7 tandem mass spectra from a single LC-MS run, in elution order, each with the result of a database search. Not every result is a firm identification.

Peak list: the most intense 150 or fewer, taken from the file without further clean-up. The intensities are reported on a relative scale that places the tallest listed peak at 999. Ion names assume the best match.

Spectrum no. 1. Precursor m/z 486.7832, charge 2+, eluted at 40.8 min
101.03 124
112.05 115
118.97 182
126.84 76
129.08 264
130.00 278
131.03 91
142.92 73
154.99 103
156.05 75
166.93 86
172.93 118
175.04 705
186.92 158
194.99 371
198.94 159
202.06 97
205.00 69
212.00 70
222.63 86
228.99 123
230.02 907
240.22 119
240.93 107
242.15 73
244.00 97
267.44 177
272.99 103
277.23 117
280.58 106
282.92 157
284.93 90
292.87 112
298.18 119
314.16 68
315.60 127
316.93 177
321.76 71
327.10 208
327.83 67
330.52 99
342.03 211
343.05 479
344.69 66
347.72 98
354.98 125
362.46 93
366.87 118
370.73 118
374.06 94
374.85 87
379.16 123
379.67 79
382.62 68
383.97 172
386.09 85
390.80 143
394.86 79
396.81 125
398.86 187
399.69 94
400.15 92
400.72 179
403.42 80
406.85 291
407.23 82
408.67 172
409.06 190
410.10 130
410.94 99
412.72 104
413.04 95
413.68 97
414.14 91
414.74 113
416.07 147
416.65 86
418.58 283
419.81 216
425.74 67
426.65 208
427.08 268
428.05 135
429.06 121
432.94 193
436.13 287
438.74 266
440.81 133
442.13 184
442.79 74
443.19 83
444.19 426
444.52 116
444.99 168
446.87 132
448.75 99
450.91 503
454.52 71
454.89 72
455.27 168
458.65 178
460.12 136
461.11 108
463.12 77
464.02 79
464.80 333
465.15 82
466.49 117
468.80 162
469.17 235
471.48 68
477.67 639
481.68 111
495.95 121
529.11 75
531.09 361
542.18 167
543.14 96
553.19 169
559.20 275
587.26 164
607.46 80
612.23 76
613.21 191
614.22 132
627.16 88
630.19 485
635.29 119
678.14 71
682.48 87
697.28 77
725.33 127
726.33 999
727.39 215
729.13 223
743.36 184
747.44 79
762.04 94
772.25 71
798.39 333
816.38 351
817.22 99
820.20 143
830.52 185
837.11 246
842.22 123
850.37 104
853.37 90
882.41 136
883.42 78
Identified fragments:
- 175.04: y1 +R
- 444.19: y3 +LR
- 559.20: y4 +D
- 630.19: y5 +A
- 743.36: y6 +L
- 230.02: b2 +TQ
- 343.05: b3 +L
- 529.11: b5 +AD
- 798.39: b7 +LR
- 314.16: y2-NH3
- 612.23: y5-H2O
- 726.33: y6-NH3
- 212.00: b2-H2O
- 202.06: a2
- 477.67: precursor-H2O 2+
- 727.39: y6-NH3 M+1
Peptide call: TQLADLRR
Match probability: 60%
Alternatives: none found

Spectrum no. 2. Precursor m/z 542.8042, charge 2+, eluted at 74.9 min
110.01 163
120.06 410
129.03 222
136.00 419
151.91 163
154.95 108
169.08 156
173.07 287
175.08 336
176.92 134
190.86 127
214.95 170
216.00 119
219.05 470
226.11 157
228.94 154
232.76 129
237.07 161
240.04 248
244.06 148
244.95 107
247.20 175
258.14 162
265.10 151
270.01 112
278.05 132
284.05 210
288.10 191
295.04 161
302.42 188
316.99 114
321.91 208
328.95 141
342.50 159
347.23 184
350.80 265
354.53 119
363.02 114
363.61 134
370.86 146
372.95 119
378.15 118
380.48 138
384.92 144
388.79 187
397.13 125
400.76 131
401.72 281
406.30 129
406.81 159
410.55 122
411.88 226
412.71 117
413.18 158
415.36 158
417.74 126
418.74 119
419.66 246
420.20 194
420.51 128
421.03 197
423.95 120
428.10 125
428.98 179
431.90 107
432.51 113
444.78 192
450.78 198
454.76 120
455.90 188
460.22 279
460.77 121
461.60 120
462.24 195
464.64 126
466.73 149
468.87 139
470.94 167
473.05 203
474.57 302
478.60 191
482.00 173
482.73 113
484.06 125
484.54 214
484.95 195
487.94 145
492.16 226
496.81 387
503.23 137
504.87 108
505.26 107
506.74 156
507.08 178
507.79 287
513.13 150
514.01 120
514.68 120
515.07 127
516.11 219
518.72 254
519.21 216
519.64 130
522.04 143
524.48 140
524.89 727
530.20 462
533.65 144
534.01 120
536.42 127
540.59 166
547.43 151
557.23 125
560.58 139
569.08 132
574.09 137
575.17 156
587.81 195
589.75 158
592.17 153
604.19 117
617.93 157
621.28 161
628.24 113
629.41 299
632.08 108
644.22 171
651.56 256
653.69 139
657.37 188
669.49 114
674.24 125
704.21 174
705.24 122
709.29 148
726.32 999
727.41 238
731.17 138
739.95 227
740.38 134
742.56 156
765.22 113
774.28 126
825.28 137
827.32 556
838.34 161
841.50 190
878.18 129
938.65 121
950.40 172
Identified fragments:
- 175.08: y1 +R
- 288.10: y2 +I
- 530.20: y4 +EL
- 629.41: y5 +V
- 726.32: y6 +P
- 827.32: y7 +T
- 258.14: b2 +EQ
- 240.04: b2-H2O
- 727.41: y6 M+1
Peptide call: EQTPVELIR
Match probability: 95%
Alternatives: none found
Calculated monoisotopic mass: 1083.5924 Da
Precursor error: +1.3 ppm
Protein's organism: Cupriavidus necator

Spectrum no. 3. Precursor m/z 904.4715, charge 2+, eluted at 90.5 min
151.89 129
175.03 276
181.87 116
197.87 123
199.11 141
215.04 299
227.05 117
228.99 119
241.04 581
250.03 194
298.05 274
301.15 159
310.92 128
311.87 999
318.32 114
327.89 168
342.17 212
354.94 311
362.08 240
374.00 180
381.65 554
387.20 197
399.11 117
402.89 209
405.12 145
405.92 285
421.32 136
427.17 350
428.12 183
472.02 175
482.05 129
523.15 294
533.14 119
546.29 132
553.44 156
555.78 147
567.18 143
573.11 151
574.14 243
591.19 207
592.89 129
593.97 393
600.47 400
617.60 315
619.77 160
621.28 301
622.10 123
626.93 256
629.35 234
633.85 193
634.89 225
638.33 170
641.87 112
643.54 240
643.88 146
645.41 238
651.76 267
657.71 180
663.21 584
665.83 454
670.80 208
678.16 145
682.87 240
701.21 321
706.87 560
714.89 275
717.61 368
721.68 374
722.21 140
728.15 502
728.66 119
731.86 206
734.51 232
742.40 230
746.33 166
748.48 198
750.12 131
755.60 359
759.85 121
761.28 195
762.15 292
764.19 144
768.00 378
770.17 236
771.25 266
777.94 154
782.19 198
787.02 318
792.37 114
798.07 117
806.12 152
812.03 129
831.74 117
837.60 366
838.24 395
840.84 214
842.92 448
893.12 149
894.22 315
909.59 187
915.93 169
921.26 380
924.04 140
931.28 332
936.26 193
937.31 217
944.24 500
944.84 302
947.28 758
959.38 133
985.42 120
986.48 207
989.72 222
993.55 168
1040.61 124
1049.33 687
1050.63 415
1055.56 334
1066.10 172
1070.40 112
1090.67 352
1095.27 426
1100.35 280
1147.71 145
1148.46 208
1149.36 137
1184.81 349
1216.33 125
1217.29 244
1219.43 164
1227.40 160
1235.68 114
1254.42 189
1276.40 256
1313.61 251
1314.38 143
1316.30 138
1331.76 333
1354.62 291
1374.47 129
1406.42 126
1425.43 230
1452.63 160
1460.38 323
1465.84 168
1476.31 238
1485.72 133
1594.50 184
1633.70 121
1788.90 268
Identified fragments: -
Peptide call: no confident match

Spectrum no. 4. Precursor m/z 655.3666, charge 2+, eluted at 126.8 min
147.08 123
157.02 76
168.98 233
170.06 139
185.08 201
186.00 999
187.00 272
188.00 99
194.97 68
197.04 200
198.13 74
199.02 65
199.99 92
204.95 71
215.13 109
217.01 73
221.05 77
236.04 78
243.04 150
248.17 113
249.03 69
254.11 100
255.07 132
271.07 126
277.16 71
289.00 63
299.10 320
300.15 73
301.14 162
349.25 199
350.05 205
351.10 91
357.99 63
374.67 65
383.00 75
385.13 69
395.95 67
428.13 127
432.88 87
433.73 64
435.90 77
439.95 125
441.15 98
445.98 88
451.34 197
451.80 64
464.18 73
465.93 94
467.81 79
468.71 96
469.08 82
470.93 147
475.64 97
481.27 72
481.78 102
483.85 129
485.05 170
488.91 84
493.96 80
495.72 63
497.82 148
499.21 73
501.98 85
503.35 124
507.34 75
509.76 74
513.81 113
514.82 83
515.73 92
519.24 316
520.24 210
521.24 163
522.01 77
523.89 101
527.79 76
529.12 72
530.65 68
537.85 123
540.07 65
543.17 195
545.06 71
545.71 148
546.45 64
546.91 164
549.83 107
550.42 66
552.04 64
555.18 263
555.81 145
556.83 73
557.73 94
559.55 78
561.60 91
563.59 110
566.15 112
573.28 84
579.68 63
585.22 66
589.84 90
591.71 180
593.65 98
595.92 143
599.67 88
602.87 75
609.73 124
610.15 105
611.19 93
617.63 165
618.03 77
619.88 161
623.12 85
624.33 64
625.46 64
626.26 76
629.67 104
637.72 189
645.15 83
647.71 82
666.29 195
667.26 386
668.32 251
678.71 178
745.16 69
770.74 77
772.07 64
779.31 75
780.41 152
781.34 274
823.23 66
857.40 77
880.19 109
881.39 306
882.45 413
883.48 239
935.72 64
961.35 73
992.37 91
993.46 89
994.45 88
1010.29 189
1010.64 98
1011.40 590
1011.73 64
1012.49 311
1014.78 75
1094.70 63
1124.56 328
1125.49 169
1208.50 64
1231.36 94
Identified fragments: -
Peptide call: unknown

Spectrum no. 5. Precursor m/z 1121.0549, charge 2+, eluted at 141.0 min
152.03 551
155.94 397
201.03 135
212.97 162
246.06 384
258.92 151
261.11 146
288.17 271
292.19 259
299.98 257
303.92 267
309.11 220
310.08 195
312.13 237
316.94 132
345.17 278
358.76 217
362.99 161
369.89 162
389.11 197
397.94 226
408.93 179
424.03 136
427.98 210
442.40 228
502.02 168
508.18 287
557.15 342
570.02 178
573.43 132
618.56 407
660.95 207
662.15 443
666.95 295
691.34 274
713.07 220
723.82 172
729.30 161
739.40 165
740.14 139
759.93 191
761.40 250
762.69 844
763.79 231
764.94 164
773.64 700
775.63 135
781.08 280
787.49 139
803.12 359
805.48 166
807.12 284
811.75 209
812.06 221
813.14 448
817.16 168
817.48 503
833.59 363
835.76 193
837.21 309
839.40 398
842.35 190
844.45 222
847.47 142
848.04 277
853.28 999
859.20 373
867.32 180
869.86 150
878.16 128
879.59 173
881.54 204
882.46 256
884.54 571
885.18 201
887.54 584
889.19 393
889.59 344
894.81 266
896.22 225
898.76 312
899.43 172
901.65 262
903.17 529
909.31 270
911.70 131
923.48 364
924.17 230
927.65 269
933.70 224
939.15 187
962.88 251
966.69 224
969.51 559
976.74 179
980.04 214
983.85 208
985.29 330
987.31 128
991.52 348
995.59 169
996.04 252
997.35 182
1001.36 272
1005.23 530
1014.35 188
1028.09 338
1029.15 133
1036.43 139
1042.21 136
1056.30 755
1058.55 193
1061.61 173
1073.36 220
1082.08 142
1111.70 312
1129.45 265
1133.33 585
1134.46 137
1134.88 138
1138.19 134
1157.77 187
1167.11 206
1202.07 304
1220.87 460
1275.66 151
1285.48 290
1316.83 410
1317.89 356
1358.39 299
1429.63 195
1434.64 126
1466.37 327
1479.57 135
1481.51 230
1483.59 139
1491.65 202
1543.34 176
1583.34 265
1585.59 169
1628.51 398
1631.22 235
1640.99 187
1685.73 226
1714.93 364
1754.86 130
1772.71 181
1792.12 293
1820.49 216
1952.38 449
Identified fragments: -
Peptide call: no confident match

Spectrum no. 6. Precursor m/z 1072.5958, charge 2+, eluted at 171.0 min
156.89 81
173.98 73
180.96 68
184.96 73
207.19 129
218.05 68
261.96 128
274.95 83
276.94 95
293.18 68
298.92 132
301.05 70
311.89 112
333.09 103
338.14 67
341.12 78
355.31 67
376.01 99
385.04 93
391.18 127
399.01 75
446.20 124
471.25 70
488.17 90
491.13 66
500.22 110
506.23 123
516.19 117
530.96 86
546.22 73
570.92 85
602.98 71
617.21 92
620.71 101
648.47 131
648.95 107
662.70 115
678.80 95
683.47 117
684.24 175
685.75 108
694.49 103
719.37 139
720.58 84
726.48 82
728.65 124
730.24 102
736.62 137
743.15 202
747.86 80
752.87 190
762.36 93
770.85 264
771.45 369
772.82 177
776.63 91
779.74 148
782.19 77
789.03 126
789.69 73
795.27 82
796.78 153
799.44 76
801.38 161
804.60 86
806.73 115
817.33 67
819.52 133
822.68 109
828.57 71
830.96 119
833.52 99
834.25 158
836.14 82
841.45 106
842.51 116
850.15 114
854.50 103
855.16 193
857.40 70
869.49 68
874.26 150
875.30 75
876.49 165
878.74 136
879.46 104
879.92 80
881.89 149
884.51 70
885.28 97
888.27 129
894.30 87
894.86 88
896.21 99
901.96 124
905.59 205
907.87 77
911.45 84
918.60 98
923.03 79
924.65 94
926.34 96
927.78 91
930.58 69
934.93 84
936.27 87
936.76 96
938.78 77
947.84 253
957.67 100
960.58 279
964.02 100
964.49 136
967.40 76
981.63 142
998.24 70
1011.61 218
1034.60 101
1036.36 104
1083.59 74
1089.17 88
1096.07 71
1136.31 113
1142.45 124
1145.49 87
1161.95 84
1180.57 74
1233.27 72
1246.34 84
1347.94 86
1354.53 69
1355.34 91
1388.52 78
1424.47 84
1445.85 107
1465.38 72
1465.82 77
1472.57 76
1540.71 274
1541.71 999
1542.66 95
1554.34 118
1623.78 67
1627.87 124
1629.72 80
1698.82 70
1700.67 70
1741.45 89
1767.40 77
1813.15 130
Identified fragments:
- 546.22: y5
- 617.21: y6 +A
- 730.24: y7 +I
- 801.38: y8 +A
- 964.49: y9 +Y
- 1540.71: y15
- 771.45: y15 2+
- 1627.87: y16 +S
- 1698.82: y17 +A
- 850.15: y17 2+
- 333.09: b3 +ANF
- 446.20: b4 +L
- 911.45: b9
- 1180.57: b12 +VVA
- 471.25: y4-H2O
- 500.22: b5-NH3
- 684.24: b7-NH3
- 894.30: b9-NH3
Peptide call: ANFLASPPLVVAYAIAGNVTR
Match probability: 90%
Alternatives: none found
Calculated monoisotopic mass: 2143.1790 Da
Precursor error: -0.9 ppm
Protein's organism: Cupriavidus necator

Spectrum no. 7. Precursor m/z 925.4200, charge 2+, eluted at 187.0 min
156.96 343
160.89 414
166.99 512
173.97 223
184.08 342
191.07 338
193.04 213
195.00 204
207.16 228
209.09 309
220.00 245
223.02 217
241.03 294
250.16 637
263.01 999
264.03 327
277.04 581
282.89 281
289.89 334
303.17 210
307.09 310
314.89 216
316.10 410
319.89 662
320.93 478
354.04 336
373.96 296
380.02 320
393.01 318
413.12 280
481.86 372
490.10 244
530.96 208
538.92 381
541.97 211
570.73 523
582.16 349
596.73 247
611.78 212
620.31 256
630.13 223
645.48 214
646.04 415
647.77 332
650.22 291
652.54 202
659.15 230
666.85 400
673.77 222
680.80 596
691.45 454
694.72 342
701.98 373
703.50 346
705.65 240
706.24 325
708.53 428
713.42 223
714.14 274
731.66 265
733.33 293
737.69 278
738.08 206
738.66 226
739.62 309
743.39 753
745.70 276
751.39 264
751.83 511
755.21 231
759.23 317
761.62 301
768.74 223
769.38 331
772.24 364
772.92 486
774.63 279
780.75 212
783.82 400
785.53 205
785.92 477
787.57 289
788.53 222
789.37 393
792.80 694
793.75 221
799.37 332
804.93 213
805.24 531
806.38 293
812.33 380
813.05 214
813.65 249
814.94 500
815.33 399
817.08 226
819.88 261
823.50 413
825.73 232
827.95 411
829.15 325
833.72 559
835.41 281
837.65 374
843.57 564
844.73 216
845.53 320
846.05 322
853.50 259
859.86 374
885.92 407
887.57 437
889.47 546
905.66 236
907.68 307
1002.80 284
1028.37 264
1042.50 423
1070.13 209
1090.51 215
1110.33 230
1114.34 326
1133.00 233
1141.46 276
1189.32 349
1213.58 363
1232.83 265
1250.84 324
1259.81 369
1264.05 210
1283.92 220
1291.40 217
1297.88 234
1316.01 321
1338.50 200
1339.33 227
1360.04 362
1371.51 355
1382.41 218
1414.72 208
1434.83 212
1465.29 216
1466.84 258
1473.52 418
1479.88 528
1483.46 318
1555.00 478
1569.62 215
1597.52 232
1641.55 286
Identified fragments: -
Peptide call: none found

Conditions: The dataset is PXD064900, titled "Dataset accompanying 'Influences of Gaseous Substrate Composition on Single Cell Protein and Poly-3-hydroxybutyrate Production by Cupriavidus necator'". The sample was prepared from Cupriavidus necator H16. Cupriavidus necator was grown in bioreactors on different H2:CO2 gas ratios (1:1, 3:1, 8:1) to study single cell protein and PHB production. Cell pellets were sampled on days 0, 1 and 7 for label-free proteomics to compare protein expression across gas ratios and time. Recorded for this sample: strain: H16 (ATCC 17699); material: cell pellet; medium: defined minimal medium DSM 55 modified. The digesting enzyme was trypsin. Data acquired on Orbitrap Fusion Lumos. MS2 resolution: low (0.5 m/z tolerance).